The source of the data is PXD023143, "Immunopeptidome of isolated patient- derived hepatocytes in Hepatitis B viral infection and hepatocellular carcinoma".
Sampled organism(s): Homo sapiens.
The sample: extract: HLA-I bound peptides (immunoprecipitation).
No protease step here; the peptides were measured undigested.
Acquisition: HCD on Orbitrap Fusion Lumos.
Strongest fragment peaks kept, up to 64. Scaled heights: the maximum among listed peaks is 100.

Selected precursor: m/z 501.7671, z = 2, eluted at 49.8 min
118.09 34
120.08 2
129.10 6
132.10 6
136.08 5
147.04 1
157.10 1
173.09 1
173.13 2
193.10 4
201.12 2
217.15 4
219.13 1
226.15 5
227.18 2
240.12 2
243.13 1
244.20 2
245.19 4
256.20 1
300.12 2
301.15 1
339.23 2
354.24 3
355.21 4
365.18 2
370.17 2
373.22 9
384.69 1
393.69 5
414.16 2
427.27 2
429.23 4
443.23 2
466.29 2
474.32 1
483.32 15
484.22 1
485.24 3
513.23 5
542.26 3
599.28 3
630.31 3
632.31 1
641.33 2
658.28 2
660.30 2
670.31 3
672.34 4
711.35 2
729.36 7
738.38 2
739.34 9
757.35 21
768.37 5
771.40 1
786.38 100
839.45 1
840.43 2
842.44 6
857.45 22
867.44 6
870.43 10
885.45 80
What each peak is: 118.09 y1 +V, 217.15 y2 +V, 630.31 y7, 226.15 b2 +KP, 373.22 b3 +F, 672.34 b6 +PSD, 729.36 b7 +G, 365.18 b7^2, 786.38 b8 +G, 393.69 b8^2, 885.45 b9 +V, 443.23 b9^2, 355.21 b3-18, 711.35 b7-18, 768.37 b8-18, 384.69 b8-18^2, 867.44 b9-18, 857.45 a9, 129.10 int GV-28, 157.10 int GV, 300.12 int PSD, 414.16 int PSDGG, 513.23 int PSDGGV, 120.08 Imm-F
Putative IDs:
1) KPFPSDGGVV	firm
Formula: C46H71N11O14 | Calculated monoisotopic mass: 1001.5182 Da | Intensity explained: 69% | Bond coverage: 6 of 9 | Neutral mass: 1001.520 Da